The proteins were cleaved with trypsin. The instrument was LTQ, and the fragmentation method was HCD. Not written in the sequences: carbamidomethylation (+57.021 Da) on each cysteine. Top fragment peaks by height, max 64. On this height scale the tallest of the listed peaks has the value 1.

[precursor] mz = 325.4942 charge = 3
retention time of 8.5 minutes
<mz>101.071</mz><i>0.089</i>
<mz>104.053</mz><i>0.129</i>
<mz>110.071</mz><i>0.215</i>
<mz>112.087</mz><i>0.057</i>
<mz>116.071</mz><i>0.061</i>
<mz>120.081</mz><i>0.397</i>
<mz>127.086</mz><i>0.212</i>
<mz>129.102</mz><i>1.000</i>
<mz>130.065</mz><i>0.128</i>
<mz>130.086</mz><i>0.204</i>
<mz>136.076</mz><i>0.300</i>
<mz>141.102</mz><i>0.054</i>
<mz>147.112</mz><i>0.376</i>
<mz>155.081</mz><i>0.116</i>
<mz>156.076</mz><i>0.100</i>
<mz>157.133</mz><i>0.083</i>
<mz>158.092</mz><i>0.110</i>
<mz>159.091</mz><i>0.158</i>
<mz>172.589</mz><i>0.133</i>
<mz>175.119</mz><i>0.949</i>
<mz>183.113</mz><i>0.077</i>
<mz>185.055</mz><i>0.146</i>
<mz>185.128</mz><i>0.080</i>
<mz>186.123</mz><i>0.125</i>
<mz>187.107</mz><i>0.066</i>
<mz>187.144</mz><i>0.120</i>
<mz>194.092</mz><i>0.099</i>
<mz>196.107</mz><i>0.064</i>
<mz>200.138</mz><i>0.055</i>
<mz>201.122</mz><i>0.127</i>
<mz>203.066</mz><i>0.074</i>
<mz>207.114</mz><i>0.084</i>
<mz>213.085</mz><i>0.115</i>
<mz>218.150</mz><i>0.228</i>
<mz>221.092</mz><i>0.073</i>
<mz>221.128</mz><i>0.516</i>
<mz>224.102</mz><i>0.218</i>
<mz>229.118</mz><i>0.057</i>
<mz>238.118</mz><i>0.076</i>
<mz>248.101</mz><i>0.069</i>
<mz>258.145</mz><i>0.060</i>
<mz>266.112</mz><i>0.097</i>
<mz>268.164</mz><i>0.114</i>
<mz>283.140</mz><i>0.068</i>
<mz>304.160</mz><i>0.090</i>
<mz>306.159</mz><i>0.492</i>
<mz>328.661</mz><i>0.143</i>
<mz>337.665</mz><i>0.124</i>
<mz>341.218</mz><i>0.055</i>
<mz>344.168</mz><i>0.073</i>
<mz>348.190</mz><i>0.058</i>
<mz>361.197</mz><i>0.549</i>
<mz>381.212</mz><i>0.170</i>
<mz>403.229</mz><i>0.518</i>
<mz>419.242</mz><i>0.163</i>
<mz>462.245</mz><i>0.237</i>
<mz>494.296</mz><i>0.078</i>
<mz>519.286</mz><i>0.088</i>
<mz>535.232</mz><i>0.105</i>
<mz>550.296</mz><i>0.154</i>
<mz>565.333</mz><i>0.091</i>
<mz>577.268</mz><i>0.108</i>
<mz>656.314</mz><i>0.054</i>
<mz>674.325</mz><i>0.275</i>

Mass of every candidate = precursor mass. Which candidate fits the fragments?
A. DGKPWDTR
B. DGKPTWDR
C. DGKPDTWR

Select C (DGKPDTWR). Matched b and y ion counts: 4 for A, 4 for B and 6 for C.

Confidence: confident, 99%
Fragment assignments:
175.119,y1
361.197,y2
462.245,y3
577.268,y4
674.325,y5
337.665,y5 2+
158.092,y1-NH3
344.168,y2-NH3
172.589,y2-NH3 2+
656.314,y5-H2O
328.661,y5-H2O 2+
283.140,b3-H2O
112.087,imm. R-NH3
159.091,imm. W